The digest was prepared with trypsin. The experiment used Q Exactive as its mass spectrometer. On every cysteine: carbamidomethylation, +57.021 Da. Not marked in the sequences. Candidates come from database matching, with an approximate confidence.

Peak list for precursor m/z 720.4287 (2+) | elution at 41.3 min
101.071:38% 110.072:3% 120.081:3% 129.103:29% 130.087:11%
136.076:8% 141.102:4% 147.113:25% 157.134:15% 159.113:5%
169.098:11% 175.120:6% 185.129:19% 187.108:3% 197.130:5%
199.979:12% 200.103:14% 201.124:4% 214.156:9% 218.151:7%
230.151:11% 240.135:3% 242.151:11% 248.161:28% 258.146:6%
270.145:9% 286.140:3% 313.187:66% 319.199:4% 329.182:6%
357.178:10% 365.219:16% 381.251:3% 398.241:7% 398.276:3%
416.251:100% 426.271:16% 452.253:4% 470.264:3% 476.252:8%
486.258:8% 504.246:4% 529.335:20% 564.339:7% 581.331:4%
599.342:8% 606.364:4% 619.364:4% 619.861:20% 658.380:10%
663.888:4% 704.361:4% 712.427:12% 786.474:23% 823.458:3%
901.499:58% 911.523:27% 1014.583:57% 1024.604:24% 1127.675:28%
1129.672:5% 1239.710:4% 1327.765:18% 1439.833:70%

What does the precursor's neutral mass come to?
M = (m/z − 1.00728) × 2 = 1438.843 Da.

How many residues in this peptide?
It has 13 residues.

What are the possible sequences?
IAQLLDKELPATK
Estimated probability: 99%

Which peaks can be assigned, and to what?
imm. Q = 101.071, y(1)-18 = 129.103, y(1)-17 = 130.087, PA-28 internal = 141.102, y(1) = 147.113, a(2) = 157.134, PA internal = 169.098, b(2) = 185.129, AQ internal = 200.103, QL-28 internal = 214.156, y(2)-18 = 230.151, KE-18 internal = 240.135, QL internal = 242.151, y(2) = 248.161, KE internal = 258.146, PAT internal = 270.145, b(3) = 313.187, y(3) = 319.199, y(4)-18 = 398.241, a(4) = 398.276, y(4) = 416.251, b(4) = 426.271, QLLD internal = 470.264, LDKE internal = 486.258, y(5) = 529.335, y(10)^2 = 564.339, y(11)-18^2 = 619.364, y(11)-17^2 = 619.861, y(6) = 658.380, y(12)^2 = 663.888, y(7) = 786.474, y(8) = 901.499, b(8) = 911.523, y(9) = 1014.583, b(9) = 1024.604, y(10) = 1127.675

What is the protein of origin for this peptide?
Flagellar motor switch protein FliG (FUT82_13045, A0A0B7GRG0, Treponema phagedenis), residues 136 to 148.

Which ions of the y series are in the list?
y1, y2, y3, y4, y5, y6, y7, y8, y9, y10 and y12.